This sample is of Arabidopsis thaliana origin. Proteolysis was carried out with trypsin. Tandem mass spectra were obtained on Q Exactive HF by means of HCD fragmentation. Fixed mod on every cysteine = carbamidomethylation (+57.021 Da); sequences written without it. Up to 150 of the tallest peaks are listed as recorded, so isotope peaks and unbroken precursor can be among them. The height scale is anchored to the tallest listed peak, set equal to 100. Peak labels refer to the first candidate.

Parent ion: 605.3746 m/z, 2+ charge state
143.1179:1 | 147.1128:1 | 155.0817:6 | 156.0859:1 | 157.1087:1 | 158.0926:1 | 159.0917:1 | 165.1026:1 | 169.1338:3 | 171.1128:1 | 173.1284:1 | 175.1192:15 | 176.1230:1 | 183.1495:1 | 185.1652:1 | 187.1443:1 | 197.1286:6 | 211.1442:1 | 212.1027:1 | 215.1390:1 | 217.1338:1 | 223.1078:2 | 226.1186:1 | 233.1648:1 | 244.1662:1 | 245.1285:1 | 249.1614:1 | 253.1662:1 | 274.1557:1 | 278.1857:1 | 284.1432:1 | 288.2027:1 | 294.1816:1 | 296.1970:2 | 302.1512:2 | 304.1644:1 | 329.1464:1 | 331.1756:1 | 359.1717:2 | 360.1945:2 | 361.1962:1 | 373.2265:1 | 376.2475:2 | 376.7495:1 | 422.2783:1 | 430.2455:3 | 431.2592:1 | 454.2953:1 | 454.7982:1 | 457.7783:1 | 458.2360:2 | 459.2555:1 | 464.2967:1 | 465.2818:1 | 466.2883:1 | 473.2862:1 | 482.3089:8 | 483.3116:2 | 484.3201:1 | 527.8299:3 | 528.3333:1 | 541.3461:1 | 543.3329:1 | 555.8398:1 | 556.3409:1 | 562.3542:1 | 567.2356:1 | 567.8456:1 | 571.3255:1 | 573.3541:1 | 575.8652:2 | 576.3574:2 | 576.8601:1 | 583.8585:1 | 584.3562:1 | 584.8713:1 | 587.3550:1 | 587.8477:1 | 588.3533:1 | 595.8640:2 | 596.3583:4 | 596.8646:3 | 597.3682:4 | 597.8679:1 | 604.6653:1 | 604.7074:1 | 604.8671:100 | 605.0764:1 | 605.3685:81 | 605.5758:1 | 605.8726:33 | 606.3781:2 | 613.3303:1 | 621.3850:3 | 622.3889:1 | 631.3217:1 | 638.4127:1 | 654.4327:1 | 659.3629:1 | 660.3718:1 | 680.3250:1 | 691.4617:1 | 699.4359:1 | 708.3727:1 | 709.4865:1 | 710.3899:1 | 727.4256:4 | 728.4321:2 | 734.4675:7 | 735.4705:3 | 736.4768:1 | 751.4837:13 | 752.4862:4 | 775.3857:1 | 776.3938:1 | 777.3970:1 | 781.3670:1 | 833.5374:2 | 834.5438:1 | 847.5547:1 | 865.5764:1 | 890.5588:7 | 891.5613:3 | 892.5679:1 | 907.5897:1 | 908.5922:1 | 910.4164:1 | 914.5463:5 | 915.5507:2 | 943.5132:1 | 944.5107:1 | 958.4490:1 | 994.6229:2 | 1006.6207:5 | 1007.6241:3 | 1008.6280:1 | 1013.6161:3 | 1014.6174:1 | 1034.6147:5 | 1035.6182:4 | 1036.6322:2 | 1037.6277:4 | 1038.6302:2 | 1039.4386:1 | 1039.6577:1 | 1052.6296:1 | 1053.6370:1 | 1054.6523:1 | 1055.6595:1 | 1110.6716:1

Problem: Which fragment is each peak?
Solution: 175.1192 y1, 541.3461 y5, 654.4327 y6, 751.4837 y7, 376.2475 y7++, 914.5463 y8, 457.7783 y8++, 1013.6161 y9, 1110.6716 y10, 555.8398 y10++, 197.1286 b2, 296.1970 b3, 157.1087 y1-H2O, 158.0926 y1-NH3, 278.1857 b3-H2O, 169.1338 a2, 605.3685 precursor++, 360.1945 int. PVY, 176.1230 y1 isotope, 361.1962 int. PVY isotope, 376.7495 y7++ isotope, 556.3409 y10++ isotope, 605.8726 precursor++ isotope, 606.3781 precursor++ 2nd isotope, 752.4862 y7 isotope, 915.5507 y8 isotope, 1014.6174 y9 isotope

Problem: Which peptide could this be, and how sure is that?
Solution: VPVYPIGPIVR (prob. 99%)
Another precursor seems to contribute: NPRPFYLAGNNPQGQVWLQGR, 4+, precursor 603.82. Ions: 212.1027 b2, 473.2862 y4, 659.3629 y5, 775.3857 b6, 943.5132 y8